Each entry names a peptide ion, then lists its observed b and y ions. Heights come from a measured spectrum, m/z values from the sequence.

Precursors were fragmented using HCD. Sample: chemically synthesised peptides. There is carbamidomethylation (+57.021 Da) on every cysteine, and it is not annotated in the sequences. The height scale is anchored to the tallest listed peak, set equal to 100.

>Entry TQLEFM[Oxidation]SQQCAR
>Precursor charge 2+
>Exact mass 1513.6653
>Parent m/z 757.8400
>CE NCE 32
Mass,rel. int.,ion
175.119,15,y1
230.114,100,b2
246.156,6,y2
343.198,20,b3
406.187,16,y3
472.240,8,b4
522.224,4,y8^2
534.245,15,y4
619.309,1,b5
643.287,2,y10^2
662.304,10,y5
749.336,49,y6
896.371,21,y7
1043.440,35,y8
1109.493,9,b9
1172.482,30,y9
1285.566,26,y10

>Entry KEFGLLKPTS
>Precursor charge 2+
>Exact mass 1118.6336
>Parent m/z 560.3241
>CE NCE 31
Mass,rel. int.,ion
207.098,9,y2
258.145,20,b2
304.150,100,y3
405.213,14,b3
432.245,33,y4
457.279,13,b8^2
507.803,17,b9^2
545.329,13,y5
575.319,28,b5
688.403,51,b6
715.435,25,y7
816.498,45,b7
862.503,48,y8
991.546,25,y9

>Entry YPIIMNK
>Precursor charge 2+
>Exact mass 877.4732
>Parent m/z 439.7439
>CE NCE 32
Mass,rel. int.,ion
147.113,13,y1
261.123,18,b2
261.156,45,y2
358.212,100,y6^2
374.207,5,b3
392.196,55,y3
487.292,4,b4
505.280,83,y4
618.364,57,y5
715.417,39,y6

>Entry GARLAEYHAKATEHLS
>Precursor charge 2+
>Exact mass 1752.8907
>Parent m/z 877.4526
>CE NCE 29
Mass,rel. int.,ion
110.071,3,immonium H
285.167,2,b3
356.193,15,y3
469.288,1,b5
485.235,4,y4
549.296,1,b10^2
584.815,1,b11^2
586.283,6,y5
598.331,9,b6
635.339,2,b12^2
657.320,9,y6
699.860,9,b13^2
761.394,5,b7
768.389,57,b14^2
785.415,5,y7
813.423,2,y14^2
824.931,100,b15^2
856.452,5,y8
898.453,8,b8
969.490,10,b9
993.511,3,y9
1097.585,12,b10
1156.575,3,y10
1168.622,6,b11
1269.670,3,b12
1398.712,12,b13
1469.738,2,y13

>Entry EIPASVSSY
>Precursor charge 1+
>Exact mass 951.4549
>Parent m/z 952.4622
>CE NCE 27
Mass,rel. int.,ion
182.081,2,y1
243.134,5,b2
269.113,3,y2
340.187,3,b3
356.145,6,y3
411.224,9,b4
455.214,2,y4
498.256,6,b5
542.246,5,y5
597.324,6,b6
613.283,1,y6
684.356,4,b7
710.336,100,y7
771.388,4,b8

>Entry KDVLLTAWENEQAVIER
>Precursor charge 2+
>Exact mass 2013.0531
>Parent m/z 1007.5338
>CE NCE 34
Mass,rel. int.,ion
175.119,76,y1
244.129,100,b2
304.162,18,y2
343.198,73,b3
417.246,34,y3
456.282,75,b4
516.314,19,y4
569.366,47,b5
587.351,23,y5
670.413,14,b6
715.410,36,y6
741.451,22,b7
844.452,20,y7
927.530,9,b8
943.486,3,y16^2
958.495,61,y8
1056.572,4,b9
1087.538,70,y9
1273.617,87,y10
1344.654,71,y11
1427.717,5,b12
1445.702,62,y12
1558.786,10,y13

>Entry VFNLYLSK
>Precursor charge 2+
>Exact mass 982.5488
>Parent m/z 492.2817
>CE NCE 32
Mass,rel. int.,ion
147.113,6,y1
234.145,24,y2
247.144,23,b2
347.229,26,y3
361.187,10,b3
442.747,3,y7^2
474.271,2,b4
510.292,31,y4
623.376,22,y5
737.419,100,y6
884.488,59,y7

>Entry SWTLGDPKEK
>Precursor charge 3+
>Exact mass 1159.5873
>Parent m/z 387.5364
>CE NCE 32
Mass,rel. int.,ion
147.113,19,y1
251.155,74,y4^2
274.119,32,b2
276.155,22,y2
337.179,6,y6^2
375.166,4,b3
393.721,7,y7^2
404.250,21,y3
444.245,1,y8^2
501.303,100,y4
616.330,3,y5
660.299,6,b6
673.352,38,y6
786.436,6,y7

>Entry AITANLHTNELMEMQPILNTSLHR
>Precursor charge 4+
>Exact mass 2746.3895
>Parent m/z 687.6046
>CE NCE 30
Mass,rel. int.,ion
175.119,7,y1
185.128,24,b2
243.133,2,y6^3
286.176,5,b3
312.178,5,y2
420.738,6,y7^2
425.262,4,y3
512.294,8,y4
525.806,45,y9^2
533.270,4,b10^2
589.812,2,b11^2
613.342,9,y5
655.356,2,y11^2
719.877,4,y12^2
727.385,28,y6
785.397,6,y13^2
821.414,4,y21^3
840.469,35,y7
841.939,1,y14^2
855.097,6,y22^3
936.490,1,b9
953.553,7,y8
1050.605,100,y9
1065.532,5,b10
1082.536,4,y18^2
1178.664,13,y10
1309.704,4,y11
1438.747,2,y12

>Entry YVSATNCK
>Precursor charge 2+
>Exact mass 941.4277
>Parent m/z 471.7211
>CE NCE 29
Mass,rel. int.,ion
147.113,8,y1
263.139,16,b2
307.143,8,y2
350.171,1,b3
421.186,8,y3
522.234,12,y4
593.271,9,y5
680.303,100,y6
779.372,12,y7

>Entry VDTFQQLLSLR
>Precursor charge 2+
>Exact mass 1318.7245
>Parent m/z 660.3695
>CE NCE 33
Mass,rel. int.,ion
175.119,25,y1
215.103,45,b2
288.203,17,y2
316.150,42,b3
375.235,77,y3
429.264,4,y7^2
463.219,4,b4
488.319,65,y4
502.798,5,y8^2
553.322,2,y9^2
591.277,5,b5
601.403,68,y5
719.336,5,b6
729.462,100,y6
832.420,4,b7
857.520,99,y7
1004.589,40,y8
1105.636,26,y9
1220.663,18,y10

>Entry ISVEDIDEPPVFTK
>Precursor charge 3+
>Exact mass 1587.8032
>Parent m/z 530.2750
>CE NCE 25
Mass,rel. int.,ion
147.113,18,y1
201.123,49,b2
300.192,9,b3
344.705,83,y6^2
429.234,13,b4
544.261,63,b5
591.350,28,y5
657.345,14,b6
688.403,100,y6
772.372,37,b7
817.445,17,y7
901.415,13,b8
932.472,19,y8

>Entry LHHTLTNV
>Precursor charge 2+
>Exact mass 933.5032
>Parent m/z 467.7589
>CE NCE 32
Mass,rel. int.,ion
118.086,60,y1
232.129,57,y2
245.132,13,b4^2
251.150,72,b2
301.674,25,b5^2
333.177,9,y3
352.198,35,b6^2
388.209,100,b3
409.219,30,b7^2
489.257,76,b4
602.341,43,b5
684.367,4,y6
703.389,31,b6
817.432,27,b7